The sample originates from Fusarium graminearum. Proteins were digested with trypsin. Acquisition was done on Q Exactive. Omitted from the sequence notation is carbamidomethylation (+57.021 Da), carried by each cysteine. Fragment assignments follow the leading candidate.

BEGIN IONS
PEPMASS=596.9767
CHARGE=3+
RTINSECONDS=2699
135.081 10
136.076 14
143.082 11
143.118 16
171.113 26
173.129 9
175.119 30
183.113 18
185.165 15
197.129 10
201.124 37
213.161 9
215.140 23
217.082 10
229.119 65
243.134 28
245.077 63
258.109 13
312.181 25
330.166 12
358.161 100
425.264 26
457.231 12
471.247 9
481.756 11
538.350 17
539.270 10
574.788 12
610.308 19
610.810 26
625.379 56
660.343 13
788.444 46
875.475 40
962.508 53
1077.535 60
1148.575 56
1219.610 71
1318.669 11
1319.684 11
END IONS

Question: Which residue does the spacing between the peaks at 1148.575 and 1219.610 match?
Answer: The observed gap, 71.035, agrees with the residue mass of alanine (A), 71.037.

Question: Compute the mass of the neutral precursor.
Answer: 1787.908 Da, found by subtracting 1.00728 from the m/z and multiplying the difference by 3.

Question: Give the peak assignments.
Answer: Imm-Y 136.076 | int(AA) 143.082 | int(VA-CO) 143.118 | int(VA) 171.113 | y1 175.119 | int(LV-CO) 185.165 | a2 201.124 | int(LV) 213.161 | int(EL-CO) 215.140 | int(DE-CO) 217.082 | b2 229.119 | int(EL) 243.134 | int(DE) 245.077 | int(AAD) 258.109 | y2 312.181 | a3 330.166 | b3 358.161 | y3 425.264 | int(DELV) 457.231 | b4 471.247 | y8^2 481.756 | y4 538.350 | y9^2 539.270 | y10^2 574.788 | y11^2 610.308 | y11^2 isotope 610.810 | y5 625.379 | y6 788.444 | y7 875.475 | y8 962.508 | y9 1077.535 | y10 1148.575 | y11 1219.610 | y12 1318.669

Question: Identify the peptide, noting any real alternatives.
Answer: IDELVAADSSYSLLHR (prob. 0.99)

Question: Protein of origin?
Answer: Methyltransferase type 11 domain-containing protein (FUG_LOCUS258093, A0A4U9FD98, Gibberella zeae), residues 129 to 144.

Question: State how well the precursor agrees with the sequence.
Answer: From the calculated m/z, 596.9757, an error of +1.6 ppm follows.

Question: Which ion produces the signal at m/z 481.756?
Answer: The m/z 481.756 peak is y8^2, meaning the last 8 residues (SSYSLLHR), charge 2+.

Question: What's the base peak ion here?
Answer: At m/z 358.161 the ion is b3, which denotes the first 3 residues (IDE), charge 1+.